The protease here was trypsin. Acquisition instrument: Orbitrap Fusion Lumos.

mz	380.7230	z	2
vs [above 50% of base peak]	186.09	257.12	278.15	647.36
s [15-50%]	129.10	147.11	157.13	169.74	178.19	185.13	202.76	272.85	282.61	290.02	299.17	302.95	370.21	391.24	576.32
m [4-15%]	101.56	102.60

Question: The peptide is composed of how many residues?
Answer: Residue count: 7.

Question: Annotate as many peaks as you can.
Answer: 147.11 = y_1 +K; 278.15 = y_2 +M; 391.24 = y_3 +I; 576.32 = y_5 +NA; 647.36 = y_6 +A; 185.13 = b_2 +IA; 299.17 = b_3 +N; 370.21 = b_4 +A; 129.10 = y_1-H2O; 157.13 = a_2; 186.09 = int(AN); 257.12 = int(ANA)

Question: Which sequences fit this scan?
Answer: IANAIMK, 99%